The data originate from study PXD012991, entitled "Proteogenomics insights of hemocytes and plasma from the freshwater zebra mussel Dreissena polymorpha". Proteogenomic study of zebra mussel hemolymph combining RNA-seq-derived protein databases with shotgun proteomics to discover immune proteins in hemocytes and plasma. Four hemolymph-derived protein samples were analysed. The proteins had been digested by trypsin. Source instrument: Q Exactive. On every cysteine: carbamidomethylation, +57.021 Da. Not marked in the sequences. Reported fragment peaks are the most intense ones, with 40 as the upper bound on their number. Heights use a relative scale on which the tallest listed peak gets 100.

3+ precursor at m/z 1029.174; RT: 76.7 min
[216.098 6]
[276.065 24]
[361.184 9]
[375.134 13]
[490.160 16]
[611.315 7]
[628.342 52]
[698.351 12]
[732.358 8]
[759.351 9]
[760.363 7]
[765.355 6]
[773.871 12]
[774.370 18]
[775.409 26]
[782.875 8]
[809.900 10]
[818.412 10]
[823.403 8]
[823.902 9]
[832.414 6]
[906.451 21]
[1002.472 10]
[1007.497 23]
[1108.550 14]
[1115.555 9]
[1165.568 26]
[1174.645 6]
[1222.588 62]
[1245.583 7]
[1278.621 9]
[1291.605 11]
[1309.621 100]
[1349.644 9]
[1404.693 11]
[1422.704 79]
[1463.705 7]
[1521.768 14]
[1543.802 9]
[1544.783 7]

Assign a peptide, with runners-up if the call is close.
1. CDVDIRKDLYANTVLSGGTTMFPGIADR, secure, 99%

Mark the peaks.
1309.621 is y13+, 1422.704 is y14+, 1222.588 is y12+, 628.342 is y6+, 775.409 is y7+, 1165.568 is y11+, 276.065 is b2+, 1007.497 is y9+, 906.451 is y8+, 774.370 is b13-NH3++, 490.160 is b4+, 1108.550 is y10+, 1521.768 is y15+, 375.134 is b3+, 773.871 is b13-H2O++, 1291.605 is y13-H2O+, 1404.693 is y14-H2O+, 1002.472 is b8+, 1115.555 is b9+, 1278.621 is b10+, 823.902 is b14-NH3++, 1349.644 is b11+, 361.184 is y3+, 759.351 is b6+, 732.358 is b12++, 823.403 is b14-H2O++, 782.875 is b13++, 1463.705 is b12+, 611.315 is y6-NH3+, 216.098 is internal NT, 832.414 is b14++

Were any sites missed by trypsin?
Number missed: 2, directly after R6 and K7.

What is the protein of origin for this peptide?
Actin (DPMN_146333, A0A9D4F5N1), residues 373 to 400; the same sequence is also encoded elsewhere (other genes: 1).

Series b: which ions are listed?
b2, b3, b4, b6, b8, b9, b10, b11, b12, b13 and b14.

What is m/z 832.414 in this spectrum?
For m/z 832.414, the assignment is b14++: the first 14 residues (CDVDIRKDLYANTV), charge 2+.